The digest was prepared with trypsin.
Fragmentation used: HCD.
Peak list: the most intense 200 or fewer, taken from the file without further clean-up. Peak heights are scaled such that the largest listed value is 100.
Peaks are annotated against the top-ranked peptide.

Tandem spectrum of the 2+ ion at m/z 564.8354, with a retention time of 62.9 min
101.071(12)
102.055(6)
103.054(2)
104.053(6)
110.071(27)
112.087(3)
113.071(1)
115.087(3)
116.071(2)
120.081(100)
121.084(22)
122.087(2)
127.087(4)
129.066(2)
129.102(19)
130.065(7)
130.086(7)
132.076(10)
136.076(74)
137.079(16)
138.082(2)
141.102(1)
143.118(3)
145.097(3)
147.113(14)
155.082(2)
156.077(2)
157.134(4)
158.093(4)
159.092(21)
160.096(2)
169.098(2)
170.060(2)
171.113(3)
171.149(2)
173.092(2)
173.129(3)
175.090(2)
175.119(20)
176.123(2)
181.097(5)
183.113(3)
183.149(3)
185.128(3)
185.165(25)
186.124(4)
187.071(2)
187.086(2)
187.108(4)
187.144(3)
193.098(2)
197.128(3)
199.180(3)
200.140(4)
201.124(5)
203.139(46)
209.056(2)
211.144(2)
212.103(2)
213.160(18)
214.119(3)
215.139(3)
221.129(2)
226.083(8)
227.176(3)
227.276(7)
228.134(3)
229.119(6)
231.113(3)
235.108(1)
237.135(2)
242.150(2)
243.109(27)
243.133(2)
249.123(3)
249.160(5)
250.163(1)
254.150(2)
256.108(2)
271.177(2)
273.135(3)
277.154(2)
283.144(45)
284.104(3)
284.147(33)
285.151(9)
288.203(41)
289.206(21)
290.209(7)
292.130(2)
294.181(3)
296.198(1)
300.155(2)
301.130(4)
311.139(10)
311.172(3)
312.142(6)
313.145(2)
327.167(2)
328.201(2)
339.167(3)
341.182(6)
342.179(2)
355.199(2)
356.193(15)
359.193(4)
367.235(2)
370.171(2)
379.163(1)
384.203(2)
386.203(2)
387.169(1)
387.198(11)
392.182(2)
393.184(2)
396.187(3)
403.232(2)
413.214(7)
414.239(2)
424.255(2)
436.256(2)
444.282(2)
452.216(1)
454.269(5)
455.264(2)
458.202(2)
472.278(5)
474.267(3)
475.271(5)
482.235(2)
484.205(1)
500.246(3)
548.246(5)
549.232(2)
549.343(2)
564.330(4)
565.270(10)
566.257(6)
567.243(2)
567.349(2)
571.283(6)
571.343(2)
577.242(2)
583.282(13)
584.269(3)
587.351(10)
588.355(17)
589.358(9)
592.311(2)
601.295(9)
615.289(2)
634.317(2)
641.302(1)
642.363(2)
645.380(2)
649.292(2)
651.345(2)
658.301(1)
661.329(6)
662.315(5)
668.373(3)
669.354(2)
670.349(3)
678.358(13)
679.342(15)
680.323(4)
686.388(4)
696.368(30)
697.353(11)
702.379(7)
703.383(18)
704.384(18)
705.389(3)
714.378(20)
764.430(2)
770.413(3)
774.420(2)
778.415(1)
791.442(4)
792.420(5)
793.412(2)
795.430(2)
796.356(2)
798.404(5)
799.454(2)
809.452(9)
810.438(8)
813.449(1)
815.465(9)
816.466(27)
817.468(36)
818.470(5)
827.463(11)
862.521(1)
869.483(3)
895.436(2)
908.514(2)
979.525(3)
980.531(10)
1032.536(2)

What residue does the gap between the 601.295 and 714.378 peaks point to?
A gap of 113.083 fits leucine or isoleucine (L/I), residue mass 113.084.

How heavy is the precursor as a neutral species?
Neutral mass = 2 × (m/z − 1.00728) = 1127.656 Da.

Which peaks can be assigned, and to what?
* 101.071 = imm(Q)
* 185.128 = y(2)-H2O+
* 203.139 = y(2)+
* 226.083 = b(2)-NH3+
* 243.109 = b(2)+
* 328.201 = a(3)+
* 339.167 = b(3)-NH3+
* 356.193 = b(3)+
* 359.193 = LGST internal
* 386.203 = QLGS internal
* 396.187 = b(4)-NH3+
* 413.214 = b(4)+
* 482.235 = b(5)-H2O+
* 500.246 = b(5)+
* 583.282 = b(6)-H2O+
* 584.269 = b(6)-NH3+
* 601.295 = b(6)+
* 686.388 = a(7)+
* 696.368 = b(7)-H2O+
* 697.353 = b(7)-NH3+
* 714.378 = b(7)+
* 809.452 = b(8)-H2O+
* 810.438 = b(8)-NH3+
* 827.463 = b(8)+
* 908.514 = b(9)-H2O+

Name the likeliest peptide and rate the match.
NQLGSTIIVLA
P(correct): 0.99

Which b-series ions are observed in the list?
b2, b3, b4, b5, b6, b7 and b8.

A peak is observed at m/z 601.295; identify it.
m/z 601.295 is due to b(6)+, that is, the first 6 residues (NQLGST), charge 1+.

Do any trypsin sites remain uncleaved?
No missed sites.

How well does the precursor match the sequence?
Theoretical m/z 564.8348; mass error +1.1 ppm.